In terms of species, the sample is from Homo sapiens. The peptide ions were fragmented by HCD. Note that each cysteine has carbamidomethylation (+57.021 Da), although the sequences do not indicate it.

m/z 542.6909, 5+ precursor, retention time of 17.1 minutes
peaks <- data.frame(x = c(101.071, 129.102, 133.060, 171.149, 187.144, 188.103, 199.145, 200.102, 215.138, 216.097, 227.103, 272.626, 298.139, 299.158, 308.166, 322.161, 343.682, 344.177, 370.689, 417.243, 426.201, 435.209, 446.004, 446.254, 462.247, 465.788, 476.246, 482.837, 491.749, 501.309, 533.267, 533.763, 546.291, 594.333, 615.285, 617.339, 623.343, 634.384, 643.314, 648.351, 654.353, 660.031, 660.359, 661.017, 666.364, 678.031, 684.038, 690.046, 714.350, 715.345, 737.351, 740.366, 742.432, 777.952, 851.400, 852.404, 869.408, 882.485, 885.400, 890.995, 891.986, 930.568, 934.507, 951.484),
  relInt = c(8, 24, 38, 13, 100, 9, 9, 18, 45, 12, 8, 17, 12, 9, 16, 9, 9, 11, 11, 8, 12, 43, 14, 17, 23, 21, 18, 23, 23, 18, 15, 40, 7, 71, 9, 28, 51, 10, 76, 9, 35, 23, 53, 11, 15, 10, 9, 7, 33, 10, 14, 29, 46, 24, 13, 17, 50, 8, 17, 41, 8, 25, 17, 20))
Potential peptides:
* GRNTDVAQSPEAPKQEAPAKKKSGSK (confidence 90%)
Modifications: none | Formula: C113H193N37O40 | Precursor mass error: -0.9 ppm | Share of listed intensity explained: 35% | Backbone bonds with an ion: 10 of 25 | Protein match: Ribosome-binding protein 1 (RRBP1, Q9P2E9) | Location: 607-632 | Species: Homo sapiens | Order not fixed by the main ion series: G1-D5, P10-E11, P13-E16, P18-K20, K21-K26
Peaks accounted for: immonium Q 101.07, y1-H2O 129.10, b5^2 272.63, int(PEA) 298.14, b6^2 322.16, y9^2 465.79, y10^2 501.31, y17^3 594.33, y18^3 623.34, y6 634.38, b6 643.31, b7 714.35, y14^2 742.43, y15^2 777.95, y17-NH3^2 882.49, y17^2 891.00, y9 930.57, y18^2 934.51